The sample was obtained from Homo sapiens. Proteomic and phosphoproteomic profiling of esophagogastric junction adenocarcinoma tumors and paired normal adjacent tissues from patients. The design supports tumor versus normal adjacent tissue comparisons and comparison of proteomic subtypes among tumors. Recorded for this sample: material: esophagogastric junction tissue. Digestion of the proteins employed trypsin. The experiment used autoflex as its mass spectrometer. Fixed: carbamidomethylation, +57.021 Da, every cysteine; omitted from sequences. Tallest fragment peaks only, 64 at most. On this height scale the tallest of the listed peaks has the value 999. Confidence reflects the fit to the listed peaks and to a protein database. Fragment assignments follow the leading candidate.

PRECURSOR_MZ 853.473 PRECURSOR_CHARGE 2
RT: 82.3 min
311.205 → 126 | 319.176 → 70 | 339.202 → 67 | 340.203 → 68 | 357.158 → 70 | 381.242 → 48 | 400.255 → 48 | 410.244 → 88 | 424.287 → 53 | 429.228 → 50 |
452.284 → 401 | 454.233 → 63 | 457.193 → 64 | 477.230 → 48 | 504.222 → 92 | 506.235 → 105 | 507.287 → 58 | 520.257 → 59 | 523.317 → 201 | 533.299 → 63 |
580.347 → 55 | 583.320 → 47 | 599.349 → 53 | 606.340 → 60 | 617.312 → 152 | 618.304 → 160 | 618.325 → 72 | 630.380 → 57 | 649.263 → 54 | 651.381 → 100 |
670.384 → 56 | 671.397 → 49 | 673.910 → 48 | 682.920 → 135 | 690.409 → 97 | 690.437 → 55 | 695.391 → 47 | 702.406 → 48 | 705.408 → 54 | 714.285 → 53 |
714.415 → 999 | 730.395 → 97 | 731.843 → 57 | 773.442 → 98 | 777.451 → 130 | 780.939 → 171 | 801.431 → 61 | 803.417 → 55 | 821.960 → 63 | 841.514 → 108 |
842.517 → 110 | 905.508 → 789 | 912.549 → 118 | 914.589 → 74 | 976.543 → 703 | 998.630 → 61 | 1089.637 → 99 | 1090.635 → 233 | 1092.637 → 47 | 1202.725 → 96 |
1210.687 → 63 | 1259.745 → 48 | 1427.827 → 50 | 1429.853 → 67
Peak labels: y15^2+ = 714.415, y9 = 905.508, y10 = 976.543, internal-PAGLI = 452.284, b6 = 617.312, y7 = 777.451, y10-CH4SO = 912.549, y9-CH4SO isotope = 842.517, y9-CH4SO = 841.514, y11 = 1089.637, a8 = 773.442, y6 = 690.409, b7 = 730.395, y12 = 1202.725, b5 = 504.222, internal-MPAG = 357.158, internal-PAGL = 339.202, b8 = 801.431, y13^2+ = 630.380, y15-H2O^2+ = 705.408, y15 = 1427.827, y4-CH4SO = 400.255, y13 = 1259.745
Best candidate: FMPAGLIAGASLLM(ox)VAK (confidence 99%)
Chemical formula: C78H132N18O20S2; Monoisotopic mass: 1704.9307 Da; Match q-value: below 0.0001; Order taken from the database: F1-M2, P3-A4, G9-A10, L12-K17